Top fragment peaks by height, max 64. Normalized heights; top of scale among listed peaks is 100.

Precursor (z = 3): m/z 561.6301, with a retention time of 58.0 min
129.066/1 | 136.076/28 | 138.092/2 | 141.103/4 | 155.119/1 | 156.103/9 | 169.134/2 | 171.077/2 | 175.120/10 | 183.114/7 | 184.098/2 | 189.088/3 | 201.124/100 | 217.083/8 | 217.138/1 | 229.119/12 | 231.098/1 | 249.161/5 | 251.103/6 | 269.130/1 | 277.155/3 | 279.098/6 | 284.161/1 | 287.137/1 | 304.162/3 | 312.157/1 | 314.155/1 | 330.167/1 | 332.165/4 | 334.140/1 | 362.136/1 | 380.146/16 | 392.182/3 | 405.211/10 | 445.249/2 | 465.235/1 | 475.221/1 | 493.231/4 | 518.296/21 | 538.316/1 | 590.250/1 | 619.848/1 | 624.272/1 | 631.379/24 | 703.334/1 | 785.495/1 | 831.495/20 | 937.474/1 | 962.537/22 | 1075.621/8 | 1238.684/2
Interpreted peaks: 201.12 a2, 136.08 immonium Y, 631.38 y5, 962.54 y7, 518.30 y4, 831.50 y6, 380.15 internal TDY, 229.12 b2, 405.21 y3, 175.12 y1, 217.08 internal TD, 1075.62 y8, 279.10 internal DY, 251.10 internal DY-CO, 249.16 internal YL-CO, 332.17 internal MK[Lactyl], 493.23 internal LTDY, 277.16 internal YL, 392.18 internal DYL, 189.09 internal TD-CO, 304.16 y2, 1238.68 y9, 445.25 internal LMK[Lactyl], 330.17 b3, 312.16 b3-H2O, 362.14 internal TDY-H2O, 231.10 internal TE, 538.32 y8^2+, 619.85 y9^2+, 287.14 y2-NH3, 590.25 b5-H2O, 703.33 b6-H2O
Possible identities: {"DLTDYLMK[Lactyl]ILTER": 0.75, "something else": 0.25}

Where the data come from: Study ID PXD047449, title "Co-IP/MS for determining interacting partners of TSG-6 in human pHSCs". In terms of species, the sample is from Homo sapiens. The proteins had been digested by trypsin. Note that the data were acquired on Orbitrap Fusion with HCD fragmentation.